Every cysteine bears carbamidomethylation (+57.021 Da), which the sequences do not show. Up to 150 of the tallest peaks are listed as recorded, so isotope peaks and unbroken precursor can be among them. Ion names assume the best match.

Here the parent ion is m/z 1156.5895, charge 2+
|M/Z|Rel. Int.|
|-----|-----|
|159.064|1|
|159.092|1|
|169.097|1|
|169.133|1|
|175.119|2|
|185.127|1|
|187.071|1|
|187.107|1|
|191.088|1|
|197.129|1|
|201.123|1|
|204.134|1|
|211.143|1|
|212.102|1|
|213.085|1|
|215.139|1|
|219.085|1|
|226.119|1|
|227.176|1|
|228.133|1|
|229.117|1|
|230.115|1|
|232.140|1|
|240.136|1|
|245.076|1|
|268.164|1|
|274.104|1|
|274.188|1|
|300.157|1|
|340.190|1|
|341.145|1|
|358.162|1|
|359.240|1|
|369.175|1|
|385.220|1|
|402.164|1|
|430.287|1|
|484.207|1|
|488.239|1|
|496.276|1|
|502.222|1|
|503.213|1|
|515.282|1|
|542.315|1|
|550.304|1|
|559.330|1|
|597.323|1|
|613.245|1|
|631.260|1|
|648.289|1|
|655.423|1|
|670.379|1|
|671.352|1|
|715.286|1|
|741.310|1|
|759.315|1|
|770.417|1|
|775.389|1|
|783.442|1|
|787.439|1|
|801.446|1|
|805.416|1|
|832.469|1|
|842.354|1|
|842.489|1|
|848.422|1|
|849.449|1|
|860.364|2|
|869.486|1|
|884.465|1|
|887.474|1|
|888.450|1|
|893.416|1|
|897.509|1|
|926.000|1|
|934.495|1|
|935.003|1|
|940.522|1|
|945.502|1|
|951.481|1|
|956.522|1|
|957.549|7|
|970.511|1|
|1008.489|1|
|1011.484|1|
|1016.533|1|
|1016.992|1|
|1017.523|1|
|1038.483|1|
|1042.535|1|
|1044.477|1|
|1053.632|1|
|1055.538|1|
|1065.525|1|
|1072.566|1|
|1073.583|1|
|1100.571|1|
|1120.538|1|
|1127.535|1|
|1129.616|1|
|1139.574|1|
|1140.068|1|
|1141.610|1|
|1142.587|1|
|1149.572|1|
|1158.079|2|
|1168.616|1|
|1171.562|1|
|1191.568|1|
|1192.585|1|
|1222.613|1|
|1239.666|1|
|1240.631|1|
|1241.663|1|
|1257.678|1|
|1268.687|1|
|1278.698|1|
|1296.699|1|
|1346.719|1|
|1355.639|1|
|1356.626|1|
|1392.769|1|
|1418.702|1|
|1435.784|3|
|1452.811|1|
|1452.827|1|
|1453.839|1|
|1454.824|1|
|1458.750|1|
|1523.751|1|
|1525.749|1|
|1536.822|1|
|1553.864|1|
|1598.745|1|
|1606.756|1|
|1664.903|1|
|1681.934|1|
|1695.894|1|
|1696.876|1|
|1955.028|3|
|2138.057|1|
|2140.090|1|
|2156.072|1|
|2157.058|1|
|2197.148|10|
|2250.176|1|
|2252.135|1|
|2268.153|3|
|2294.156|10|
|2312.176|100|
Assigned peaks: 175.119 (y1 +R), 430.287 (y3 +VR), 559.330 (y4 +E), 787.439 (y6 +VE), 957.549 (y8 +AV), 1072.566 (y9 +D), 1452.827 (y13), 1553.864 (y14 +T), 1681.934 (y15 +Q), 934.495 (y17²⁺ +GE), 1955.028 (y18 +S), 1042.535 (y19²⁺ +E), 2197.148 (y20 +L), 229.117 (b2 +DL), 358.162 (b3 +E), 502.222 (b5 +SG), 631.260 (b6 +E), 759.315 (b7 +Q), 860.364 (b8 +T), 1127.535 (b11 +PVA), 1355.639 (b13 +LD), 1525.749 (b15 +AV), 2138.057 (b20), 671.352 (y5-NH3), 770.417 (y6-NH3), 869.486 (y7-NH3), 940.522 (y8-NH3), 1239.666 (y11-NH3), 1435.784 (y13-NH3), 1664.903 (y15-NH3), 832.469 (y15-H2O²⁺), 484.207 (b5-H2O), 613.245 (b6-H2O), 741.310 (b7-H2O), 842.354 (b8-H2O), 1038.483 (b10-H2O), 201.123 (a2), 2312.176 (precursor), 268.164 (internal-PVA), 274.104 (internal-ESG), 300.157 (internal-ALD), 385.220 (internal-EVR), 402.164 (internal-SGEQ), 496.276 (internal-PVALD), 935.003 (y17²⁺ 13C), 1453.839 (y13 13C)
Hits:
  DLESGEQTPVALDAVVEEVRR (90%)
Modifications: none; Chemical formula: C97H162N28O37; Theoretical neutral mass: 2311.1656 Da; Backbone bonds with an ion: 15 of 20; Species: Streptomyces rimosus

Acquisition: Sample: Streptomyces rimosus subsp. rimosus. Multi-omics comparison of wild-type Streptomyces rimosus with a classical-mutagenesis oxytetracycline hyperproducer, and a derivative in which the oxytetracycline cluster was deleted, grown in mannitol minimal medium. Label-free proteomes were taken during the oxytetracycline production phase (24 h) in biological triplicates. The runs here are MaxQuant peak-list partitions that each contain spectra from all samples. Conditions of this sample: material: cells. The peptides come from proteins digested with trypsin. What were the spectra measured on? Q Exactive HF. Fragments with a clear isotope pattern were recalculated as singly charged ions.